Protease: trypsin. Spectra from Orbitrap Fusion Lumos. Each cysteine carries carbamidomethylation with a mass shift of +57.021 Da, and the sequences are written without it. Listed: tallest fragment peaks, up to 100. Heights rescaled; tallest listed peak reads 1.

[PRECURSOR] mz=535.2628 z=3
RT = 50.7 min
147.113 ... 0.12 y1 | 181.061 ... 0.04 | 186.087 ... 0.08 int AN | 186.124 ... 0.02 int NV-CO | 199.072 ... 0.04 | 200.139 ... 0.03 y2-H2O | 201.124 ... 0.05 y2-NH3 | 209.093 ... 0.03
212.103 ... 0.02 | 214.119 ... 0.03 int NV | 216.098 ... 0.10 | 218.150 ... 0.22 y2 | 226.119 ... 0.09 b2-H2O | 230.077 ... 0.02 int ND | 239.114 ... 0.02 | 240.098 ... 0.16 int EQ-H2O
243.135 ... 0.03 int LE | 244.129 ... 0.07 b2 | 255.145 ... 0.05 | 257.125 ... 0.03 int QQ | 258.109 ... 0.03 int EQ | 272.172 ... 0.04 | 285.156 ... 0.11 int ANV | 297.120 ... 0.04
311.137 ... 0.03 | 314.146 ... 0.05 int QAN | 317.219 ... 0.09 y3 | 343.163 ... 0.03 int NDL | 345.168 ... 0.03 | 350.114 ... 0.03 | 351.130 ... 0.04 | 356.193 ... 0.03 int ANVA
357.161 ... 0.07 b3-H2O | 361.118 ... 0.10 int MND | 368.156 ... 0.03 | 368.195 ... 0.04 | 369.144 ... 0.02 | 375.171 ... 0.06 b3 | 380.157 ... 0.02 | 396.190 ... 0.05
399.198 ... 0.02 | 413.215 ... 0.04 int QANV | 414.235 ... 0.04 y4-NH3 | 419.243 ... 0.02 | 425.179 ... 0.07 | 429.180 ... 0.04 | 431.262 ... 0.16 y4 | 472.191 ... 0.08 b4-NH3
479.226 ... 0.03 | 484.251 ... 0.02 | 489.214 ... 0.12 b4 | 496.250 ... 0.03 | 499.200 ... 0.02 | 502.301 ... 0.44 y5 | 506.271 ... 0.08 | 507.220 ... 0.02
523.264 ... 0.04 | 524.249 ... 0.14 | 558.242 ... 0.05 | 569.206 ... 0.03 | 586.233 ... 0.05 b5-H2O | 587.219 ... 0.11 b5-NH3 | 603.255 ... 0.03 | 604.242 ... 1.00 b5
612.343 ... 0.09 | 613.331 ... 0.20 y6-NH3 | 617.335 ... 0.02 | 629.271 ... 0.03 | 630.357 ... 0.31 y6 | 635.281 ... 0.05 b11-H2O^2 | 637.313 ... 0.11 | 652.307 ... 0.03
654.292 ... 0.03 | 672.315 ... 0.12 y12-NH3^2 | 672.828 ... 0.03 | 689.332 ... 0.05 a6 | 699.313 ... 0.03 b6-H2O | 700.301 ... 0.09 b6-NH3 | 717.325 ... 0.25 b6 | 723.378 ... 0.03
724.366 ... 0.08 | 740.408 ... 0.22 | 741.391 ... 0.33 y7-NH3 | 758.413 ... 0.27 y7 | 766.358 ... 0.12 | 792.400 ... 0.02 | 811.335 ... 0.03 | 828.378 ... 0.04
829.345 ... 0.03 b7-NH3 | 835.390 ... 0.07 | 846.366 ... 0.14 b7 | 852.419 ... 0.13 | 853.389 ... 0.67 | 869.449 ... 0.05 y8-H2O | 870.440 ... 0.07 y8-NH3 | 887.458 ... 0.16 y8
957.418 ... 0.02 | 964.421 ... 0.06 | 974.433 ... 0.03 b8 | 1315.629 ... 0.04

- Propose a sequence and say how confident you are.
  DKMNDLEQQANVAK
Confidence: 0.99
Apparently also in the isolation window: SQSEMSFPR (2+, m/z 534.74): b2 216.098, y2 272.172, y3 419.243, y4 506.271, y5 637.313, y6 766.358, y7 853.389